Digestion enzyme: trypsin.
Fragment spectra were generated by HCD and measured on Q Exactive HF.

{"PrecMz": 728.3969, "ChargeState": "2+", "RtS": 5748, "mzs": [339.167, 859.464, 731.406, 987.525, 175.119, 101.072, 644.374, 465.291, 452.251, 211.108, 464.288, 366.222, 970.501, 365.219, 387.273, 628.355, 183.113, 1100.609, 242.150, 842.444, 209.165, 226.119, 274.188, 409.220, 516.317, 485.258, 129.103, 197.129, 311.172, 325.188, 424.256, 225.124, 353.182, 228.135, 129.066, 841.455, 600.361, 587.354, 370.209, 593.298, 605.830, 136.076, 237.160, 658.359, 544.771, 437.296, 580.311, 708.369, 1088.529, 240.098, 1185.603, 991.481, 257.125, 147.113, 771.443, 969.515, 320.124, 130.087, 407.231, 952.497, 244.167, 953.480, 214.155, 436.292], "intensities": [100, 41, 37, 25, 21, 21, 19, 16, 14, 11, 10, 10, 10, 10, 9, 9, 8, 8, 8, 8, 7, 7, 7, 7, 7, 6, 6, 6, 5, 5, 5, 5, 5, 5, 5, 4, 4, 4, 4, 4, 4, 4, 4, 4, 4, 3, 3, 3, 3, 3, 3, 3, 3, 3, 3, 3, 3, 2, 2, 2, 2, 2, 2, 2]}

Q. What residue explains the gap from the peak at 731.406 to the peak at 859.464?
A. Peak-to-peak difference 128.058; matches glutamine (Q), residue mass 128.059.

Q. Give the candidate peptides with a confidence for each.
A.
#1 QVQLQQSGAELVR	99%

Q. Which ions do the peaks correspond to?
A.
101.072,a1
129.066,internal GA
175.119,y1
211.108,b2-NH3
214.155,internal QL-CO
228.135,b2
242.150,internal QL
257.125,internal QQ
274.188,y2
339.167,b3-NH3
370.209,internal QLQ
387.273,y3
452.251,b4-NH3
485.258,y9-H2O²⁺
516.317,y4
580.311,b5-NH3
587.354,y5
605.830,y11-H2O²⁺
644.374,y6
708.369,b6-NH3
731.406,y7
841.455,y8-H2O
842.444,y8-NH3
859.464,y8
969.515,y9-H2O
970.501,y9-NH3
987.525,y9
1100.609,y10